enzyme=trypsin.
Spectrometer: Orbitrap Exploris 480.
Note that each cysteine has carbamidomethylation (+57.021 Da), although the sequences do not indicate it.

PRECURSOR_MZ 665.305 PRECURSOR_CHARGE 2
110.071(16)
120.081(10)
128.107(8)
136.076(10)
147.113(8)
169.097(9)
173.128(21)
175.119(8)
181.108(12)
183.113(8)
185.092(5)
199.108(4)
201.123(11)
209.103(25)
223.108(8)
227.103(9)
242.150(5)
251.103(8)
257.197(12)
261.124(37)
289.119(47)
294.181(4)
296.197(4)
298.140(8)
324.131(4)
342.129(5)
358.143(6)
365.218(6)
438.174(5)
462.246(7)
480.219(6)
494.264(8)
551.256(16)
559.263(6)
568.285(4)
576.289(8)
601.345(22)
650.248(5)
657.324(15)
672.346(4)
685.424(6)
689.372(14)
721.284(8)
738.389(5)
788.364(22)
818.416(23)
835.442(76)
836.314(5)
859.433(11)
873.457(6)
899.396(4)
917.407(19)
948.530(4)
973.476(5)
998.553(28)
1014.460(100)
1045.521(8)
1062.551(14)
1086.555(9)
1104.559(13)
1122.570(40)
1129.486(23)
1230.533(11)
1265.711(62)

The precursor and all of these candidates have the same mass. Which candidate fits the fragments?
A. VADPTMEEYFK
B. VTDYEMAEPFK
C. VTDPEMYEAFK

Selected: C, VTDPEMYEAFK. b and y ions matched to peaks: 3 for A, 6 for B and 11 for C.

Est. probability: 99%
Matched peaks:
  1014.460 y8
  1129.486 y9
  788.364 y6
  173.128 a2
  917.407 y7
  657.324 y5
  201.123 b2
  1230.533 y10
  120.081 immonium F
  136.076 immonium Y
  147.113 y1
  298.140 b3-H2O
  183.113 b2-H2O
  494.264 y4
  721.284 int(PEMYEA)
  365.218 y3
  358.143 int(PEM)
  650.248 int(PEMYE)
  342.129 int(DPE)
  294.181 y2
  899.396 y7-H2O